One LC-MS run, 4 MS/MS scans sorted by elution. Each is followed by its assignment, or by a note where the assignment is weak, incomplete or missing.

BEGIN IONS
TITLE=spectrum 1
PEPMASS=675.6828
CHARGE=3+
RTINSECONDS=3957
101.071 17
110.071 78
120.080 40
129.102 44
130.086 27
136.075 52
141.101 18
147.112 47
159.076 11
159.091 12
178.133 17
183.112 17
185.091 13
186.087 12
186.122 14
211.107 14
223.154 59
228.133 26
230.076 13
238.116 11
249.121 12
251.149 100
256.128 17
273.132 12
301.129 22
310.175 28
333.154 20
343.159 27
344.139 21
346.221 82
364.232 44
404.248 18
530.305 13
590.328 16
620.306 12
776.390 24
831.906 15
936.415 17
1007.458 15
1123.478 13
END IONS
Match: unassigned
Observed mass: 2024.027 Da

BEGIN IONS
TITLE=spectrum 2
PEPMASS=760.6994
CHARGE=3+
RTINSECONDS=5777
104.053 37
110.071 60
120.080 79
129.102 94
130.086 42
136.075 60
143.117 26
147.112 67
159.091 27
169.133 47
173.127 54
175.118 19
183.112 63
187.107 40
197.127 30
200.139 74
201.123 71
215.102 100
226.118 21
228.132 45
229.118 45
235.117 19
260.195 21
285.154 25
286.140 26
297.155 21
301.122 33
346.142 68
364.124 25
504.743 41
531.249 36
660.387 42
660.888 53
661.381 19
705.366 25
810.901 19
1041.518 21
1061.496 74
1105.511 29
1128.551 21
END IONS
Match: LDGGNGFAGSVISPHYDSM[+15.9949]LVK
Match probability: 35%
Observed mass: 2279.076 Da
Ions assigned: 104.053 M immonium | 110.071 H immonium | 120.080 F immonium | 129.102 y1-H2O | 130.086 y1-NH3 | 136.075 Y immonium | 147.112 y1 | 201.123 a2 | 229.118 b2 | 286.140 b3 | 504.743 y8(2+)

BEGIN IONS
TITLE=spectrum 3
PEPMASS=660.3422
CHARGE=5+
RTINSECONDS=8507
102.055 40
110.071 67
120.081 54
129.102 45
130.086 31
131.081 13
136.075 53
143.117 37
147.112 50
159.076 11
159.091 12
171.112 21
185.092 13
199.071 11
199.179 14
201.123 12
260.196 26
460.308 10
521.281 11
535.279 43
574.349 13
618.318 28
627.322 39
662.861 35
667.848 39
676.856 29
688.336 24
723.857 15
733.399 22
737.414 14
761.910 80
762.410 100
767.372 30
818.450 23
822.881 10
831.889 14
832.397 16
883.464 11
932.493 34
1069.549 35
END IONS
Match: FRAPEALFHPSVLGLESAGIDETTYNSILK, carrying a sodium ion in place of a proton (+21.982 Da) at an undetermined site
Match probability: 90%
Observed mass: 3296.675 Da
Ions assigned: 102.055 E immonium | 110.071 H immonium | 120.081 F immonium | 129.102 y1-H2O | 130.086 y1-NH3 | 131.081 internal SA-CO | 136.075 Y immonium | 143.117 internal LG-CO | 147.112 y1 | 159.076 internal SA | 171.112 internal LG | 185.092 internal PS | 201.123 internal SI | 260.196 y2 | 460.308 y4 | 535.279 b9(2+) | 574.349 y5 | 618.318 b11-H2O(2+) | 627.322 b11(2+) | 667.848 b12-H2O(2+) | 676.856 b12(2+) | 688.336 y12(2+) | 723.857 y13(2+) | 733.399 b13(2+) | 737.414 y6 | 761.910 b14(2+) | 762.410 b14(2+)+i | 767.372 y14(2+) | 818.450 b15(2+) | 822.881 y15-H2O(2+) | 831.889 y15(2+) | 832.397 y15(2+)+i | 932.493 b8 | 1069.549 b9

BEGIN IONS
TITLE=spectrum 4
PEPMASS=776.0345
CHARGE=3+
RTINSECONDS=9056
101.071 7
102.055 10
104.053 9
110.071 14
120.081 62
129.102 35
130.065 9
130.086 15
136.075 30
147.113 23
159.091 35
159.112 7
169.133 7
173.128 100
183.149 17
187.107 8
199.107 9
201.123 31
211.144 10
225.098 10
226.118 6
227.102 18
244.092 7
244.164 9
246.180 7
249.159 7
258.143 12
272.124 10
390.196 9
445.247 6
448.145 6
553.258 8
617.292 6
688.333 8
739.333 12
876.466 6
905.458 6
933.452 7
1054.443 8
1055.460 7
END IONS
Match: SLGSVGEPIAPEIWEWYNEK + a sodium ion in place of a proton (+21.982 Da) (site open)
Match probability: 40%
Observed mass: 2325.082 Da
Ions assigned: 102.055 E immonium | 129.102 y1-H2O | 130.065 y2-NH3(2+) | 130.086 y1-NH3 | 136.075 Y immonium | 147.113 y1 | 159.091 W immonium | 159.112 internal SV-CO | 173.128 a2 | 183.149 internal PI-CO | 187.107 internal SV | 199.107 internal PE-CO | 201.123 b2 | 211.144 internal PI | 227.102 internal PE | 244.092 internal NE | 258.143 b3 | 390.196 y3 | 553.258 y4 | 739.333 y5 | 933.452 b10 | 1054.443 y7

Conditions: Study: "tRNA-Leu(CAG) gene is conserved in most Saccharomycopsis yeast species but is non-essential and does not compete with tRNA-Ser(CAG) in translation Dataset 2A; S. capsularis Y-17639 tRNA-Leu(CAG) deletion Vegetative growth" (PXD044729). This sample is of Saccharomycopsis capsularis origin. The study asks whether the conserved tRNA-Leu(CAG) gene in Saccharomycopsis yeasts, which translate CUG as serine, contributes to leucine translation at CUG codons. This dataset covers proteomics of an S. capsularis strain with the single tRNA-Leu(CAG) gene deleted, grown vegetatively, to check the amino acid identity at CUG sites. The sample: strain: NRRL Y-17639; genotype: tRNA-Leu(CAG) deletion; material: cells; medium: YPD agar; time: 3 days vegetative growth. The protein sample was treated with trypsin for digestion. Instrument and fragmentation method: Q Exactive, HCD.